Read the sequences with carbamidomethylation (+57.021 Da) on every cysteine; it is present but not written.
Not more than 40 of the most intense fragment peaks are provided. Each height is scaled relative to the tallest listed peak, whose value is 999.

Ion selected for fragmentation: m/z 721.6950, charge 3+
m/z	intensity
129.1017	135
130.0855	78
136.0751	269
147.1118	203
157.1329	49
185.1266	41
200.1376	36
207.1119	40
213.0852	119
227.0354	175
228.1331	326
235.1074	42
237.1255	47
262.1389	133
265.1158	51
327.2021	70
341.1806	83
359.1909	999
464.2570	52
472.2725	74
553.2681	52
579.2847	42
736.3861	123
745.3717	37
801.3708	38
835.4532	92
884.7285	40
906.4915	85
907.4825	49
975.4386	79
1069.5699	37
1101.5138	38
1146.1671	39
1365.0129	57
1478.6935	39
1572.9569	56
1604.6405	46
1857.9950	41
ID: (carb)-AIVHDNKDGTYAVTYIPDK
Reliability: fairly high, 90%
Lower-ranked matches: n/a
PTMs: carbamylation on the N-terminus
Elemental formula: C96H147N25O32
Calculated mass: 2162.0644 Da
Error: -0.6 ppm
Share of listed intensity explained: 76%
Protein match: Filamin-B (FLNB, O75369)
Protein positions: 1566-1584
Taxon: Homo sapiens
Residues whose order the peaks leave open: A1-I2, N6-Y11, T14-Y15
Annotation: 129.1017 is y1-H2O+, 130.0855 is y1-NH3+, 136.0751 is imm. Y, 147.1118 is y1+, 200.1376 is a2+, 207.1119 is int. YA-CO, 213.0852 is int. PD, 228.1331 is b2+, 235.1074 is int. YA, 262.1389 is y2+, 265.1158 is int. TY, 327.2021 is b3+, 341.1806 is y3-H2O+, 359.1909 is y3+, 464.2570 is b4+, 472.2725 is y4+, 579.2847 is b5+, 736.3861 is y6+, 835.4532 is y7+, 906.4915 is y8+

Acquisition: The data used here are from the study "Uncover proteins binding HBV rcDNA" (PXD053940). Sample origin: Homo sapiens. Sample details: strain: HepG2-NTCP-K7; material: cell extract; time: 5 min; extract: streptavidin bead pull-down, urea elution. Enzymatic digestion was performed using trypsin. Instrument and fragmentation method: Orbitrap Exploris 480, HCD.